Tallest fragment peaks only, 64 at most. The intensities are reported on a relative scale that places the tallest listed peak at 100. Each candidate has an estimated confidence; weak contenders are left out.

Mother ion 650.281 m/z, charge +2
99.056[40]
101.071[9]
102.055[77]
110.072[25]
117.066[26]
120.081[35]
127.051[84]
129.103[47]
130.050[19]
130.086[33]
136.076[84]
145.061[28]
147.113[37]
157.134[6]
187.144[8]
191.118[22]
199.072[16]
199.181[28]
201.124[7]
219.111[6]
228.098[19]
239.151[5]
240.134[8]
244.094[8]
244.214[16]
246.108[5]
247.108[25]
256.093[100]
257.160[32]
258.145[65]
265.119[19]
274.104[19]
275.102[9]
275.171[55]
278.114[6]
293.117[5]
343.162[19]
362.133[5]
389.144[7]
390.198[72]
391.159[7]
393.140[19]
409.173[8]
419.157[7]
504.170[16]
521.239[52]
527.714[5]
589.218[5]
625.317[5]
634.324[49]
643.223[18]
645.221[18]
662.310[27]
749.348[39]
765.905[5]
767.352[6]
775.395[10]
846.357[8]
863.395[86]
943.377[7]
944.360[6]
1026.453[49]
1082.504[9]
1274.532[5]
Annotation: {"y1": 147.113, "y2": 275.171, "y3": 390.198, "y4": 521.239, "y5": 634.324, "y6": 749.348, "y7": 863.395, "y8": 1026.453, "b2": 145.061, "b3": 274.104, "y1-H2O": 129.103, "y1-NH3": 130.086, "y2-H2O": 257.160, "y2-NH3": 258.145, "b2-H2O": 127.051, "b3-H2O": 256.093, "b4-H2O": 419.157, "a2": 117.066, "a3": 246.108, "internal-DQ": 244.094, "internal-YN": 278.114, "internal-NDL": 343.162, "internal-YND": 393.140, "imm. Q": 101.071, "imm. E": 102.055, "imm. Y": 136.076}
Peptide candidates:
#1 GSEYNDLMDQK [99%]
PTMs: none
Calculated mass: 1298.5449 Da
Explained intensity: 69%
Backbone bonds with an ion: 9 of 10
Protein's organism: Helicobacter pylori
Observed mass: 1298.547 Da

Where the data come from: Digestion: trypsin.